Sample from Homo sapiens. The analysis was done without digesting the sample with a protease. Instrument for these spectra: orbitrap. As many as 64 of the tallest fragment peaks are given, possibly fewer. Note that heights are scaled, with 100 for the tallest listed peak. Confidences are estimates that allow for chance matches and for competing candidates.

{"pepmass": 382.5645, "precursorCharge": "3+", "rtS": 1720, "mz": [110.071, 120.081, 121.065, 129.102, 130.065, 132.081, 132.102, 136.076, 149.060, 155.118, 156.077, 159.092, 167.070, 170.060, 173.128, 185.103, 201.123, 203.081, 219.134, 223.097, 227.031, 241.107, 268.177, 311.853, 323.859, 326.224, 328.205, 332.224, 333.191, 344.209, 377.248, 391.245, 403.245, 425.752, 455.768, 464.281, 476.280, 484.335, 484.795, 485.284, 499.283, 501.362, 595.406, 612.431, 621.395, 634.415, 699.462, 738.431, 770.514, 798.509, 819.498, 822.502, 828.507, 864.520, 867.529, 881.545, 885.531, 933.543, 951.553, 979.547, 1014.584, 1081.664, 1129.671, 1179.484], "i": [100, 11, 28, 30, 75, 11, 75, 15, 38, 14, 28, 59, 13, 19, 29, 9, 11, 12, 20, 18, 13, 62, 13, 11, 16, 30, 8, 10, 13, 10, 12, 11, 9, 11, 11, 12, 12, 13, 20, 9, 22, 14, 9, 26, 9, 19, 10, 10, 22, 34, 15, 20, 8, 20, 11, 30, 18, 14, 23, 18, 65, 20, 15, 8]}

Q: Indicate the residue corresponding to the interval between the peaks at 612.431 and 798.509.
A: Measured gap 186.078 versus residue mass 186.079: a match to tryptophan (W).

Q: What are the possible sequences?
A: KRKAKWESL
ID confidence: 99%

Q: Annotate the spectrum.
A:
132.102: y1
159.092: immonium W
201.123: y2-H2O
219.134: y2
268.177: b2-NH3
391.245: b6-NH3++
455.768: b7-NH3++
464.281: b7++
484.335: b4
499.283: b8-NH3++
595.406: b5-NH3
612.431: b5
770.514: a6
798.509: b6
1014.584: b8

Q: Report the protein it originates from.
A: Endoribonuclease Dicer (DICER1, Q9UPY3), residues 1019 to 1027.

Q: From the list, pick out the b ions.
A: b4, b5, b6, b7 and b8.

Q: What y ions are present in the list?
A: y1 and y2.

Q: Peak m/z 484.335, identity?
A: m/z 484.335, ion b4, the first 4 residues (KRKA), charge 1+.